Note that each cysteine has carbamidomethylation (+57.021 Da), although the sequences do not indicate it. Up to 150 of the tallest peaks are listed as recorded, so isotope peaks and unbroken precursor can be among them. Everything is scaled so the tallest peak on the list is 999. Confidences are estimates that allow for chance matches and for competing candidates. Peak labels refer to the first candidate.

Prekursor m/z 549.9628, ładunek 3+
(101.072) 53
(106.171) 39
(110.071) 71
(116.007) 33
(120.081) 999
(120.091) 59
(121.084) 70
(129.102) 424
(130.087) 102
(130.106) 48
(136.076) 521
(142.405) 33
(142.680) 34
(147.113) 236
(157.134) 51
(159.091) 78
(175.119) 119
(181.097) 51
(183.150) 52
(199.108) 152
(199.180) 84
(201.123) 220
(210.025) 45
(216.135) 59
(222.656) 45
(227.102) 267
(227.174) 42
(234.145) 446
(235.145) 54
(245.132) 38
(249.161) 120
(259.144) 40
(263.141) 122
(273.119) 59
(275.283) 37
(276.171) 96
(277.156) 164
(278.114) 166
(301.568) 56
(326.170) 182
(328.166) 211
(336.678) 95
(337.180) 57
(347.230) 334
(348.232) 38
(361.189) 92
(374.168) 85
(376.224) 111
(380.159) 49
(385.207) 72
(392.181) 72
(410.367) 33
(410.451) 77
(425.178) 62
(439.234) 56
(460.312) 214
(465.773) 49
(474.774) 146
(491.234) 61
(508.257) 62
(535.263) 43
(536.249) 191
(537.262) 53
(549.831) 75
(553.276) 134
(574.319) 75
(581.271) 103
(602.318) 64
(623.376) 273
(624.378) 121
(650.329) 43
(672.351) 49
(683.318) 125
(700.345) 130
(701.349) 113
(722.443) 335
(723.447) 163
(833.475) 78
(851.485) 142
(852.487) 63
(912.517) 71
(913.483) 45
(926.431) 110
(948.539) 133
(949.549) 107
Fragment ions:
* 147.11 = y1 +K
* 234.15 = y2 +S
* 347.23 = y3 +L
* 460.31 = y4 +L
* 623.38 = y5 +Y
* 722.44 = y6 +V
* 851.49 = y7 +E
* 948.54 = y8 +P
* 474.77 = y8^2
* 276.17 = b2 +FK
* 439.23 = b3 +Y
* 553.28 = b4 +N
* 700.35 = b5 +F
* 129.10 = y1-18
* 130.09 = y1-17
* 216.14 = y2-18
* 833.48 = y7-18
* 465.77 = y8-18^2
* 259.14 = b2-17
* 535.26 = b4-18
* 536.25 = b4-17
* 683.32 = b5-17
* 672.35 = a5
* 199.11 = int(PE-28)
* 199.18 = int(LL-28)
* 201.12 = int(LS)
* 227.10 = int(PE)
* 227.17 = int(LL)
* 235.15 = int(VY-28)
* 249.16 = int(YL-28)
* 263.14 = int(VY)
* 277.16 = int(YL)
* 278.11 = int(YN)
* 326.17 = int(PEV)
* 374.17 = int(FPE)
* 376.22 = int(VYL)
* 392.18 = int(EVY)
* 602.32 = int(PEVYL)
* 120.08 = immonium F
* 136.08 = immonium Y
* 121.08 = immonium F iso1
* 130.11 = y1-18 iso1
* 348.23 = y3 iso1
* 624.38 = y5 iso1
* 701.35 = b5 iso1
* 723.45 = y6 iso1
* 852.49 = y7 iso1
* 949.55 = y8 iso1
Sequence: FKYNFPEVYLLSK
Probability: 0.99
Elemental formula: C82H118N16O20; Precursor error: -2.6 ppm; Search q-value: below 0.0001; Protein: VWFD domain-containing protein (DPMN_105036, A0A9D4H8U5); Residues: 117-129; Order not shown by the fragments: F1-K2

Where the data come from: The biological material was derived from Dreissena rostriformis bugensis. Digestion was done with trypsin. Instrument for these spectra: Q Exactive HF-X.